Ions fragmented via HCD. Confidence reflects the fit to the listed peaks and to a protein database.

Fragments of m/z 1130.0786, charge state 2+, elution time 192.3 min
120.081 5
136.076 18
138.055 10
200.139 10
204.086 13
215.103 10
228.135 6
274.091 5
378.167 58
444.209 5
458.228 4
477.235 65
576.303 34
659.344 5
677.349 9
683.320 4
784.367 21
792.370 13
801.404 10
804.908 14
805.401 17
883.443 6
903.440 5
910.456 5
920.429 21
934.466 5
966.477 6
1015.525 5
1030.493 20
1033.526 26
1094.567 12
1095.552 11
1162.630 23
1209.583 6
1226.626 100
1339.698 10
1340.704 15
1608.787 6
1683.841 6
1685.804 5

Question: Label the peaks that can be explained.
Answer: 683.320 y5 | 784.367 y6 | 883.443 y7 | 1226.626 y10 | 1339.698 y11 | 1683.841 y14 | 215.103 b2 | 378.167 b3 | 477.235 b4 | 576.303 b5 | 677.349 b6 | 920.429 b8 | 1033.526 b9 | 1162.630 y10-64 | 659.344 b6-18 | 444.209 internal-VTDQ | 458.228 internal-TDQI | 120.081 imm F | 136.076 imm Y | 1340.704 y11 M+1

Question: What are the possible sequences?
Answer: DVYVVTDQIPVFVTM[Oxidation]FQKN
Match confidence: 99%
Next best: none

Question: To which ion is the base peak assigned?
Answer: m/z 1226.626 is y10: the last 10 residues (PVFVTMFQKN), charge 1+.